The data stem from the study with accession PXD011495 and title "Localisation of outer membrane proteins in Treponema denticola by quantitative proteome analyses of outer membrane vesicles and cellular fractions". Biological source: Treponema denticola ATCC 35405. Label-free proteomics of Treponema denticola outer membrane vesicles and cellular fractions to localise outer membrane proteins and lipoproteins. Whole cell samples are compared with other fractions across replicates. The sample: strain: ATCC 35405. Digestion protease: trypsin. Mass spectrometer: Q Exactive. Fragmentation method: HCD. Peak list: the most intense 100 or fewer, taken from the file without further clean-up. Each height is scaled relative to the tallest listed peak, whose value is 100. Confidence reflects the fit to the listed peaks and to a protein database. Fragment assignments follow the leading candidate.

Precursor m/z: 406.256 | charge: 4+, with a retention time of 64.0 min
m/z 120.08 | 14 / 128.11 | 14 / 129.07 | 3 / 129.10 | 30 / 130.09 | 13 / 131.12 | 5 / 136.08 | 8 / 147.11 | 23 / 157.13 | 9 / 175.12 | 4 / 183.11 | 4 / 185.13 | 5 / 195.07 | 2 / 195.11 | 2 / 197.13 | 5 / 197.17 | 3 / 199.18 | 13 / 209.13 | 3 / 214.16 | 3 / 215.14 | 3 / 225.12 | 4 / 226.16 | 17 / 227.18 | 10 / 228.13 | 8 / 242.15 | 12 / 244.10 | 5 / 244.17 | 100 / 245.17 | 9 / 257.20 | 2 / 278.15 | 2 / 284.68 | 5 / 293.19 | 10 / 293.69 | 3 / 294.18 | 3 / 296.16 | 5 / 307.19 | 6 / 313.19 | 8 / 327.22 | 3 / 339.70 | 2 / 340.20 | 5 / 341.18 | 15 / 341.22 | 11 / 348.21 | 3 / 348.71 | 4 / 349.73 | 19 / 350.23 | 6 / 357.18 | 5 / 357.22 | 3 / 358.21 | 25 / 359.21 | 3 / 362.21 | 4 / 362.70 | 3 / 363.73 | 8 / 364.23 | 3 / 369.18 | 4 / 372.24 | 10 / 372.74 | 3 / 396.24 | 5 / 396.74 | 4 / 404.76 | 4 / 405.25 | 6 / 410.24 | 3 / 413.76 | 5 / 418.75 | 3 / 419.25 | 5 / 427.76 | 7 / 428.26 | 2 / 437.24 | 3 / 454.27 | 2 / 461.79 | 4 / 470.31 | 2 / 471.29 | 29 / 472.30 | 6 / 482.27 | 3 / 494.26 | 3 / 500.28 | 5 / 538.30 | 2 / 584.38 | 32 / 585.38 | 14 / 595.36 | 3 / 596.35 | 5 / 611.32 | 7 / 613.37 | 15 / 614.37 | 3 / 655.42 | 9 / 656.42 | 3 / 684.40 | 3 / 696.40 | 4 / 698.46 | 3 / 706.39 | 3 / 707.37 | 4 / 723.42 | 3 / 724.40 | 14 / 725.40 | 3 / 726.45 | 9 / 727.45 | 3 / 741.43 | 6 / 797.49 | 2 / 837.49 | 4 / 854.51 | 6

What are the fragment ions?
129.10,b2++
130.09,y1-NH3
147.11,y1
157.13,internal LA-CO
185.13,internal LA
199.18,internal IL-CO
214.16,internal LQ-CO
226.16,y2-H2O
227.18,internal IL
228.13,internal LN
242.15,internal LQ
244.10,internal NE
244.17,y2
245.17,y2 isotope
257.20,b2
307.19,b5++
313.19,internal QLA
340.20,y3-H2O
341.18,y3-NH3
341.22,internal ILN
357.18,internal NEI
358.21,y3
359.21,y3 isotope
363.73,b6++
364.23,b6++ isotope
418.75,b7-H2O++
419.25,b7-NH3++
427.76,b7++
428.26,b7++ isotope
454.27,y4-NH3
471.29,y4
472.30,y4 isotope
482.27,b4-H2O
500.28,b4
584.38,y5
585.38,y5 isotope
595.36,b5-H2O
596.35,b5-NH3
613.37,b5
614.37,b5 isotope
655.42,y6
656.42,y6 isotope
698.46,a6
726.45,b6
727.45,b6 isotope
837.49,b7-NH3
854.51,b7

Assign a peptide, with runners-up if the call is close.
KKNEILQLAILNPK
Estimated confidence: confident

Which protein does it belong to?
FeS assembly ATPase SufC (sufC, Q73PX9), residues 150 to 163.